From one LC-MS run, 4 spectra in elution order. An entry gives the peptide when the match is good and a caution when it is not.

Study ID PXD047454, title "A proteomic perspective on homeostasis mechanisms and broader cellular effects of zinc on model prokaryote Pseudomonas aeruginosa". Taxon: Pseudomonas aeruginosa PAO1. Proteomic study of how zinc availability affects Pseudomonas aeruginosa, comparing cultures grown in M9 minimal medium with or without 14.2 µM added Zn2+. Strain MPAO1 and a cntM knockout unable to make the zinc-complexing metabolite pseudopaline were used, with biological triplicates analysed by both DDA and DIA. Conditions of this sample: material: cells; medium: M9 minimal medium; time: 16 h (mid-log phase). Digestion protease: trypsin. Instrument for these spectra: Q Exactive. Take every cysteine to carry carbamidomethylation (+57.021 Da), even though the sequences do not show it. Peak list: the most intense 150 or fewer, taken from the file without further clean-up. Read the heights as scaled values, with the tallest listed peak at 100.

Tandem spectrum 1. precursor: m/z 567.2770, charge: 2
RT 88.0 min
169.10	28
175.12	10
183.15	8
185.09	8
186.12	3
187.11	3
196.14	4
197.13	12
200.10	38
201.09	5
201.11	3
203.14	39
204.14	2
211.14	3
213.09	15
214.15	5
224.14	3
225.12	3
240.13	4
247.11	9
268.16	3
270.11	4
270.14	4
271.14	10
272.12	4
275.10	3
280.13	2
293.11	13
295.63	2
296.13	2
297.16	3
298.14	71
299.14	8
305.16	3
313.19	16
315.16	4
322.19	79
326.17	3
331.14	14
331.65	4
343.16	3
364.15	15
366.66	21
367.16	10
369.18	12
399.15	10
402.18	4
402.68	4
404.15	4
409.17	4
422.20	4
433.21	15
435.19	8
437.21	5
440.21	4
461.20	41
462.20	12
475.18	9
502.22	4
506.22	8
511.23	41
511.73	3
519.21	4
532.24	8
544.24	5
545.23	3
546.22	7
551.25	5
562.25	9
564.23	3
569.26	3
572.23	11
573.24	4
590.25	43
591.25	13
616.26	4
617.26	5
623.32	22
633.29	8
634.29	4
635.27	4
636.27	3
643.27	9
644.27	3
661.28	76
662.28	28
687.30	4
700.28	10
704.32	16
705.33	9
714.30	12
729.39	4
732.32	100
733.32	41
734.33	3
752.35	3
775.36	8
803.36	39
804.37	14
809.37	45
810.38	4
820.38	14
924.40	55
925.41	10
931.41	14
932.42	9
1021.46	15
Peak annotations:
ion	m/z
y2	203.14
b2	169.10
b3	298.14
b4	461.20
b5	590.25
b6	661.28
b7	732.32
b8	803.36
b9	931.41
y3-H2O	313.19
b3-H2O	280.13
b5-H2O	572.23
b6-H2O	643.27
b7-H2O	714.30
a3	270.14
a4	433.21
a5	562.25
a6	633.29
a7	704.32
a8	775.36
int(AAQ)	271.14
int(EAA)	272.12
int(EAAA)	343.16
int(AEY)	364.15
int(YEAA)	435.19
y2 isotope	204.14
b3 isotope	299.14
b4 isotope	462.20
b5-H2O isotope	573.24
b5 isotope	591.25
b6-H2O isotope	644.27
b6 isotope	662.28
a7 isotope	705.33
b7 isotope	733.32
b7 2nd isotope	734.33
b8 isotope	804.37
Likeliest peptide: PAEYEAAAQIA, 99%
Molecular formula: C50H76N12O18; Residues whose order the peaks leave open: P1-A2, I10-A11

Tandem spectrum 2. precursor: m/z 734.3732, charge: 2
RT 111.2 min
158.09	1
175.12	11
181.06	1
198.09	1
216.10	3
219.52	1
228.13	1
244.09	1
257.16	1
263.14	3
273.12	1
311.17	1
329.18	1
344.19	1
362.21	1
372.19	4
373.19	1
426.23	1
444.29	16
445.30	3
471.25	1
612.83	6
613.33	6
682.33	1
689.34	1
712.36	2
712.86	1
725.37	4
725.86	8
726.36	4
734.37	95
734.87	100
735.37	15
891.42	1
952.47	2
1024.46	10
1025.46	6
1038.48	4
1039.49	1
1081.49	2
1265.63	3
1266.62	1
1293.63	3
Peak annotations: none
Likeliest peptide: unidentified

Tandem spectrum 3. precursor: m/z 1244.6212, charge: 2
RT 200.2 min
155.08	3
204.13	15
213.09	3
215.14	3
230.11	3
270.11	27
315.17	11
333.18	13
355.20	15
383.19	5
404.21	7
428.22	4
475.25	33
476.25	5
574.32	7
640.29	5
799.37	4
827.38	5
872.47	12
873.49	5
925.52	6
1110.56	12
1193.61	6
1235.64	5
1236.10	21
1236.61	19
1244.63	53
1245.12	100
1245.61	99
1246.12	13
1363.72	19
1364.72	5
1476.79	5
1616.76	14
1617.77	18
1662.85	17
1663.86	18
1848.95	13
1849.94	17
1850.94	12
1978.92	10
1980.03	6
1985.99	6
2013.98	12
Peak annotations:
ion	m/z
y2	204.13
y3	333.18
y4	404.21
y5	475.25
y6	574.32
y9	872.47
y12	1193.61
y14	1363.72
y15	1476.79
y17	1662.85
y18	1848.95
b2	155.08
b3	270.11
b4	383.19
b6	640.29
b15	1616.76
b19	2013.98
y3-H2O	315.17
a4	355.20
a19	1985.99
p-H2O 2+	1235.64
p-NH3 2+	1236.10
int(PD)	213.09
y5 isotope	476.25
p-NH3 2+ isotope	1236.61
y14 isotope	1364.72
b15 isotope	1617.77
y17 isotope	1663.86
Likeliest peptide: GPDIQEWGELGLLADLNAVAAEGK, carrying a sodium ion in place of a proton (+21.982 Da) at an undetermined site, 90%
Organism: Pseudomonas aeruginosa

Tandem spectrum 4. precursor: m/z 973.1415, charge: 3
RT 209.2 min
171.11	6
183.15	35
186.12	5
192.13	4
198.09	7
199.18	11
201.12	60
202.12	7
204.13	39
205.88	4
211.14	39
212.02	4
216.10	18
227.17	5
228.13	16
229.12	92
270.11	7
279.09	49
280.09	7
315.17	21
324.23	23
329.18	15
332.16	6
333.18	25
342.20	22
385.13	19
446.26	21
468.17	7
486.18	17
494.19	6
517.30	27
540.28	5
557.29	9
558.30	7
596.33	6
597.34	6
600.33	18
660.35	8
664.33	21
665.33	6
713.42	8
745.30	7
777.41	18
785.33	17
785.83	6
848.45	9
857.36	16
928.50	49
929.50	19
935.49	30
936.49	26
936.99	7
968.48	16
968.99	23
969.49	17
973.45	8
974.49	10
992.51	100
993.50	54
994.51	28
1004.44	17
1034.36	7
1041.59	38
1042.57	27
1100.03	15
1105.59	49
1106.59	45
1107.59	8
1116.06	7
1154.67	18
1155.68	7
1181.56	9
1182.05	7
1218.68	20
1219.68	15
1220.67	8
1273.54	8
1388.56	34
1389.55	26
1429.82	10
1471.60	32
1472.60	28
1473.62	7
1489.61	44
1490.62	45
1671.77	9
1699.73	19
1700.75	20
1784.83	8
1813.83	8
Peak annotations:
ion	m/z
y2	204.13
y3	333.18
y4	446.26
y5	517.30
y6	664.33
y7	777.41
y8	848.45
y9	935.49
y10	992.51
y11	1105.59
y12	1218.68
b2	229.12
b3	342.20
b5	557.29
b7	857.36
b8	1004.44
b11	1273.54
b12	1388.56
b13	1489.61
b15	1699.73
y2-H2O	186.12
y3-H2O	315.17
y6-CH4SO	600.33
y7-CH4SO	713.42
y10-CH4SO	928.50
y11-CH4SO	1041.59
y12-CH4SO	1154.67
b13-H2O	1471.60
a2	201.12
int(IG)	171.11
int(PI-CO)	183.15
int(NT-H2O)	198.09
int(LL-CO)	199.18
int(PI)	211.14
int(NT)	216.10
int(LL)	227.17
int(LN)	228.13
int(PGD)	270.11
int(PII)	324.23
int(LNT)	329.18
int(ALM[+15.9949])	332.16
int(PGDD)	385.13
int(PGDDT)	486.18
a2 isotope	202.12
b5 isotope	558.30
y6 isotope	665.33
y10-CH4SO isotope	929.50
y9 isotope	936.49
y10 isotope	993.50
y10 2nd isotope	994.51
y11 isotope	1106.59
y11 2nd isotope	1107.59
y12 isotope	1219.68
b12 isotope	1389.55
b13-H2O isotope	1472.60
b13 isotope	1490.62
b15 isotope	1700.75
Likeliest peptide: DLLNTYDFPGDDTPIIIGSALM[+15.9949]ALEGK and a sodium ion in place of a proton (+21.982 Da), position not fixed by the fragments, 90%
Organism: Pseudomonas aeruginosa